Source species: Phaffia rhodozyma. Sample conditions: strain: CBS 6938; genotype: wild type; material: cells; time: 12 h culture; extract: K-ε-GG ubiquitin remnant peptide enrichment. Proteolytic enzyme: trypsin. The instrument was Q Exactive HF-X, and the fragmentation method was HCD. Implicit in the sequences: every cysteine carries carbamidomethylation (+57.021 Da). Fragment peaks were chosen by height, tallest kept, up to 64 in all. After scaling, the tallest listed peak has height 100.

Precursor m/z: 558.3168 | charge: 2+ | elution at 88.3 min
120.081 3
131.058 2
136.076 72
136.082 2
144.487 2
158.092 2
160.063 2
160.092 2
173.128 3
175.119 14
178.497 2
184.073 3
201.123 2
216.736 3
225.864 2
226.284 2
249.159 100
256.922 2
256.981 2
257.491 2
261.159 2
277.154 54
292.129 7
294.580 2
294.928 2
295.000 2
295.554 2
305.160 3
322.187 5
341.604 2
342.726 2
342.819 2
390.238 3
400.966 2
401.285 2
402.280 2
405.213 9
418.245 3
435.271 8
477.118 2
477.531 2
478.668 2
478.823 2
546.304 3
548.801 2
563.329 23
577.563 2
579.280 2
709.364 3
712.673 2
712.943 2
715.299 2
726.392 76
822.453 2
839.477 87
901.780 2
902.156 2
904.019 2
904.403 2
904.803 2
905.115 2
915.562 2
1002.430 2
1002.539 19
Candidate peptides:
1. LYIYQLFR (99%)
Elemental formula: C56H82N12O12
Intensity explained: 85%
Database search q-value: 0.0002
Organism: Phaffia rhodozyma
Neutral mass: 1114.619 Da
Fragment annotation: 249.159 (a2), 839.477 (y6), 726.392 (y5), 136.076 (Y immonium), 277.154 (b2), 563.329 (y4), 1002.539 (y7), 175.119 (y1), 405.213 (internal IYQ), 435.271 (y3), 292.129 (internal YQ), 322.187 (y2), 120.081 (F immonium), 418.245 (y3-NH3), 546.304 (y4-NH3), 390.238 (b3), 305.160 (y2-NH3), 709.364 (y5-NH3), 261.159 (internal LF), 158.092 (y1-NH3), 822.453 (y6-NH3)